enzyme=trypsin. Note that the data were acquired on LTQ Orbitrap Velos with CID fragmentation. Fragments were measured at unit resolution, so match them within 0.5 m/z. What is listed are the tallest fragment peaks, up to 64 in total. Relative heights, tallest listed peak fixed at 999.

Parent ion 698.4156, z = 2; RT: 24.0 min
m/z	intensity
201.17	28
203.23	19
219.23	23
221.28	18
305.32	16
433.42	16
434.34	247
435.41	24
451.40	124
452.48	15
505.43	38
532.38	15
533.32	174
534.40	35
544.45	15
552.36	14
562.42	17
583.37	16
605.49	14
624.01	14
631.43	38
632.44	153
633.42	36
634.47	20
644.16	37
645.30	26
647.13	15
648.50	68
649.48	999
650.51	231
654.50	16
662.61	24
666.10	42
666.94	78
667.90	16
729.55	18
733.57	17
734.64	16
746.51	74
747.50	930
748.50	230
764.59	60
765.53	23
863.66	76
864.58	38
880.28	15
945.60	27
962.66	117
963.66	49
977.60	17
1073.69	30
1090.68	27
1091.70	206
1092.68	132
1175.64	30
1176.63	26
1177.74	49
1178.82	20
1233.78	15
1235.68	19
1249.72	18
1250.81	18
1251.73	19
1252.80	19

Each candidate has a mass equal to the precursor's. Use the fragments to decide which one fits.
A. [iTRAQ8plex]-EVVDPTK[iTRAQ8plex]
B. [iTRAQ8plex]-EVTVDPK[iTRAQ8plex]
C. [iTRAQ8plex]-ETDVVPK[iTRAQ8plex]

The answer is A.

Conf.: 99%
Peak annotations: [(434.34, "b1"), (435.41, "b1 M+1"), (451.40, "y1"), (452.48, "y1 M+1"), (505.43, "a2"), (533.32, "b2"), (631.43, "y3-H2O"), (632.44, "b3"), (633.42, "b3 M+1"), (649.48, "y3"), (650.51, "y3 M+1"), (746.51, "y4-H2O"), (747.50, "b4"), (748.50, "b4 M+1"), (764.59, "y4"), (765.53, "y4 M+1"), (863.66, "y5"), (864.58, "y5 M+1"), (962.66, "y6"), (963.66, "y6 M+1")]